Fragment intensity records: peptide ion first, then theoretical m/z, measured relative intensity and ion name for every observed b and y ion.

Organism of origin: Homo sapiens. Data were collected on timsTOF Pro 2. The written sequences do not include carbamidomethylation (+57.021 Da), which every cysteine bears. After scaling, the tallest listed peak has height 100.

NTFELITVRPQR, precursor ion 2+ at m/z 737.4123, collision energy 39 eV
(400.230 100.0) y3
(756.448 66.1) y6
(492.209 60.6) b4
(605.293 40.0) b5
(982.616 35.8) y8
(718.377 19.4) b6

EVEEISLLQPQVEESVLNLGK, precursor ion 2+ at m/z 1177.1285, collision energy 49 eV
(687.320 100.0) b6
(600.288 86.2) b5
(431.261 83.3) y4
(1312.711 73.0) y12
(913.488 69.5) b8
(800.404 44.9) b7
(1041.546 41.3) b9
(988.531 34.7) y9
(1087.599 28.7) y10
(1440.769 26.3) y13

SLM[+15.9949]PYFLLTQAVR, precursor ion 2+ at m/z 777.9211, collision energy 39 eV
(473.283 100.0) y4
(1207.683 93.2) y10
(687.415 84.4) y6
(800.499 81.6) y7
(574.331 72.1) y5
(755.343 71.4) b6
(947.567 67.3) y8
(608.275 64.0) b5
(348.159 52.4) b3
(1354.719 28.6) y11

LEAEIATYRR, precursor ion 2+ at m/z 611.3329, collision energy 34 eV
(666.368 100.0) y5
(979.532 89.7) y8
(443.214 81.2) b4
(314.171 79.5) b3
(1047.547 47.9) b9
(908.495 39.3) y7

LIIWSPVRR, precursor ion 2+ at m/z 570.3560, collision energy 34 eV
(800.453 100.0) y6
(614.373 73.2) y5
(430.288 65.7) y3
(340.259 63.9) b3
(913.537 63.4) y7
(965.593 55.4) b8
(527.341 53.5) y4
(613.371 53.5) b5
(227.175 51.2) b2
(526.339 48.8) b4